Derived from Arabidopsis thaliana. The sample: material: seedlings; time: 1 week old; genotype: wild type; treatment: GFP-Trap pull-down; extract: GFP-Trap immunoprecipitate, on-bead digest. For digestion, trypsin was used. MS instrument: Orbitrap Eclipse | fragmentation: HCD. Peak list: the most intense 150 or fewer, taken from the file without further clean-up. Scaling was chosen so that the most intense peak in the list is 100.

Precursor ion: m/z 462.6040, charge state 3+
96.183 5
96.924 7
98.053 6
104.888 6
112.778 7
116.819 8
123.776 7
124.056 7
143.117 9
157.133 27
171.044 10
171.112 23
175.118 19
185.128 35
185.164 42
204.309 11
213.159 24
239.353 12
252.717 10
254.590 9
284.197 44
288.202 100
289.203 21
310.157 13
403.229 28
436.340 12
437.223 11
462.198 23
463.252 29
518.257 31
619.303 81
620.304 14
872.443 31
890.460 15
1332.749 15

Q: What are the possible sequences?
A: IAVLVGTITDDLR
Probability correct: 0.99

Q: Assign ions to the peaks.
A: 175.118 y1; 288.202 y2; 403.229 y3; 518.257 y4; 619.303 y5; 310.157 y5^2; 890.460 y8; 185.128 b2; 284.197 b3; 872.443 y8-18; 437.223 y8-17^2; 157.133 a2; 143.117 int AV-28; 171.112 int AV; 185.164 int VL-28; 213.159 int VL; 289.203 y2 M+1; 620.304 y5 M+1

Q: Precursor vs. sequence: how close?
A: The m/z should be 462.6048 in theory, so the error is -1.7 ppm.